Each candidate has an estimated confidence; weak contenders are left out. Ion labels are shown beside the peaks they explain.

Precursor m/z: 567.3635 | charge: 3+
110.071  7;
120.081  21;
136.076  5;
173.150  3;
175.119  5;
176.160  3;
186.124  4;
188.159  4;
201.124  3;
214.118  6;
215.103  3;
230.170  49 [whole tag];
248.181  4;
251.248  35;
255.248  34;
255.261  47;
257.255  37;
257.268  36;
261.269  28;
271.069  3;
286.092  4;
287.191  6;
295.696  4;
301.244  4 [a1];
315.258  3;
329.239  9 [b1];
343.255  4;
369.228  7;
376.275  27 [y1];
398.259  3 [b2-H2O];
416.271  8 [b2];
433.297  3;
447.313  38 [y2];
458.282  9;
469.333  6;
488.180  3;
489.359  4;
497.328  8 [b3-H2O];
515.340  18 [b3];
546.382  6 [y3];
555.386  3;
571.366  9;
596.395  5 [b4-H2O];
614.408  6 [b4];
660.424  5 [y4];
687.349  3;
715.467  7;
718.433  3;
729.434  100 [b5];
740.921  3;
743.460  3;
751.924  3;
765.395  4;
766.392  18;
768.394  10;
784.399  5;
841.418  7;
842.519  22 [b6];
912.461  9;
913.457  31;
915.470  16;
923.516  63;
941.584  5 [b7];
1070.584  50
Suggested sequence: (tmt)-VSVVDLVVNVAK(tmt) (99%)
Modified residues: a TMT 6/10/11-plex tag on the N-terminus and a TMT 6/10/11-plex tag on K12
Monoisotopic mass: 1699.0650 Da
Bond coverage: 11 of 11
Measured neutral mass: 1699.069 Da

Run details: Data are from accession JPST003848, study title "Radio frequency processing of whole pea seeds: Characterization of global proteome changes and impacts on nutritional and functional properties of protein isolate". Sample from Lathyrus oleraceus subsp. oleraceus. The sample: material: seed protein isolate. The digestion used trypsin. Note that the instrument was Q Exactive.